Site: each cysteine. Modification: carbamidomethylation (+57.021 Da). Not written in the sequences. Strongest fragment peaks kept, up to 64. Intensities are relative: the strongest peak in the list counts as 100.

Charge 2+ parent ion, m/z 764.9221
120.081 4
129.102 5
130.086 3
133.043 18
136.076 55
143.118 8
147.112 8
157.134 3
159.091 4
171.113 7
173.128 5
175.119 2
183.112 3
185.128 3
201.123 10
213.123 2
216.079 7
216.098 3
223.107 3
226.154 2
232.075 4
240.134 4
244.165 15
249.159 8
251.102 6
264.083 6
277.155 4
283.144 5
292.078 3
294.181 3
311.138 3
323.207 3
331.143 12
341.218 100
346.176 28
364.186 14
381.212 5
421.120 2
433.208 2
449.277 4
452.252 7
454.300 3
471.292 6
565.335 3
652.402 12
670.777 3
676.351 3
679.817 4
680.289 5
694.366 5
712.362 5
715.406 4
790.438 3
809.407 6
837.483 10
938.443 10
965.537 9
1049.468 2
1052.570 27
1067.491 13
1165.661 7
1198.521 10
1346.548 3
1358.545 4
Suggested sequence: LSYLSQANPTLPPK (prob. 99%)
Formula: C70H113N17O21; Error: -0.0 ppm; Intensity explained: 63%; Bond coverage: 10 of 13; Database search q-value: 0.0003; Protein: Anaphase-promoting complex subunit 4 WD40 domain-containing protein (AXG93_4448s1090, A0A176VCS9); Location: 339-352; Measured neutral mass: 1527.830 Da; Residues whose order the peaks leave open: L1-S2, A7-N8, P9-T10
Peaks accounted for:
y(1) +K 147.112
y(2) +P 244.165
y(3) +P 341.218
y(4) +L 454.300
y(6) +PT 652.402
y(8) +AN 837.483
y(9) +Q 965.537
y(10) +S 1052.570
y(11) +L 1165.661
b(2) +LS 201.123
b(3) +Y 364.186
y(1)-H2O 129.102
y(1)-NH3 130.086
y(2)-H2O 226.154
y(3)-H2O 323.207
b(2)-H2O 183.112
b(3)-H2O 346.176
a(2) 173.128
int SQ 216.098
int SY-CO 223.107
int YL-CO 249.159
int SY 251.102
int YL 277.155
Y immonium 136.076

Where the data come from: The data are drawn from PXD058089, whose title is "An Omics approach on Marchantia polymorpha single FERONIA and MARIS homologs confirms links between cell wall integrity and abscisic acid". The sample was prepared from Marchantia polymorpha. The sample: run type: fraction series; material: thallus with rhizoids; pooled conditions: Tak-1, Tak-2, Mpfer-1, Mpmri-1; extract: strong cation exchange fractionation; fraction: SCX fraction 5. The protease here was trypsin. Note that the data were acquired on Q Exactive Plus with HCD fragmentation.